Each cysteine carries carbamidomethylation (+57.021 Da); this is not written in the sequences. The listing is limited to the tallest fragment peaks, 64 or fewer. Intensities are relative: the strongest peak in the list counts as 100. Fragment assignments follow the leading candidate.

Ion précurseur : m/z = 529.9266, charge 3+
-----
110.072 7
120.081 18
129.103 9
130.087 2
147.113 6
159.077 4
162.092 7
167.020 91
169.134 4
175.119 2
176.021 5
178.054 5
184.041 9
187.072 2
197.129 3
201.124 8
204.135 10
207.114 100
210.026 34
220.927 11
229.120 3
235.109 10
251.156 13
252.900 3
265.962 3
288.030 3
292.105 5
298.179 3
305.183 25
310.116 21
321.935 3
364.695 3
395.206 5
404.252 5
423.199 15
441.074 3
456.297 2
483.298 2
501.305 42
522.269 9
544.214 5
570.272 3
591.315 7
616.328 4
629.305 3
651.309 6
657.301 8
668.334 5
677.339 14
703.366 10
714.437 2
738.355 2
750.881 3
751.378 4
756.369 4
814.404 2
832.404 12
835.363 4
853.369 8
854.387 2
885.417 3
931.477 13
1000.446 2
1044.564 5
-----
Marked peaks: y1 = 147.11 | y2 = 204.14 | y3 = 305.18 | y4 = 404.25 | y5 = 501.31 | y5++ = 251.16 | y6 = 616.33 | y7 = 703.37 | y8 = 832.40 | y9 = 931.48 | y10 = 1044.56 | y11++ = 591.32 | y13++ = 677.34 | y14++ = 750.88 | b2 = 235.11 | b5 = 544.21 | b6 = 657.30 | b7 = 756.37 | b8 = 885.42 | y1-H2O = 129.10 | y1-NH3 = 130.09 | y5-H2O = 483.30 | y8-H2O = 814.40 | y13-H2O++ = 668.33 | b7-H2O = 738.36 | a2 = 207.11 | a6 = 629.31 | int TG = 159.08 | int PV-CO = 169.13 | int PV = 197.13 | int VT = 201.12 | int VE = 229.12 | int PVT = 298.18 | int GDH = 310.12 | int GDHL = 423.20 | immonium H = 110.07 | immonium F = 120.08 | y14++ isotope = 751.38
Peptide: SFGDHLVESDPVTGK - 99%
Mods: none
Elemental formula: C69H106N18O25
Error: +0.2 ppm
Backbone bonds with an ion: 13 of 14
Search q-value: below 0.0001
Measured neutral mass: 1586.758 Da
Stretches of unproven order: G3-D4

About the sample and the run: Peptides were generated by digestion with trypsin. Tandem mass spectra were obtained on Q Exactive.